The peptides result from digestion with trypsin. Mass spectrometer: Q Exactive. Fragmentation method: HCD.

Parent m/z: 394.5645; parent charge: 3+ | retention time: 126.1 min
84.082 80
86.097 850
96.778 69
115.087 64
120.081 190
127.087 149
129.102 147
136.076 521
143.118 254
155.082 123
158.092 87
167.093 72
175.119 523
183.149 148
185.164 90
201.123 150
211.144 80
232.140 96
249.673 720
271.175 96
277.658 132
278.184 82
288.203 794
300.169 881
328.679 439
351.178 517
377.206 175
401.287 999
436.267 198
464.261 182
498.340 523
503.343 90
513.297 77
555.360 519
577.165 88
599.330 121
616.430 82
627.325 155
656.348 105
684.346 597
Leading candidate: GVH[+57.0215]LYGPLLR - toss-up, 55%; [+57.0215]-GVHLYGPLLR - long shot, 35%
The peaks do not settle the modification site.
Observed mass: 1180.672 Da
Fragment annotation under the best match:
84.082 80 unknown
86.097 850 imm. L/I
96.778 69 unknown
115.087 64 unknown
120.081 190 unknown
127.087 149 int(GP-CO)
129.102 147 a2
136.076 521 imm. Y
143.118 254 unknown
155.082 123 int(GP)
158.092 87 y1-NH3
167.093 72 unknown
175.119 523 y1
183.149 148 int(PL-CO)
185.164 90 unknown
201.123 150 unknown
211.144 80 int(PL)
232.140 96 unknown
249.673 720 y4 2+
271.175 96 y2-NH3
277.658 132 unknown
278.184 82 y5 2+
288.203 794 y2
300.169 881 unknown
328.679 439 unknown
351.178 517 b3
377.206 175 unknown
401.287 999 y3
436.267 198 a4
464.261 182 b4
498.340 523 y4
503.343 90 unknown
513.297 77 y8 2+
555.360 519 y5
577.165 88 unknown
599.330 121 a5
616.430 82 unknown
627.325 155 b5
656.348 105 a6
684.346 597 b6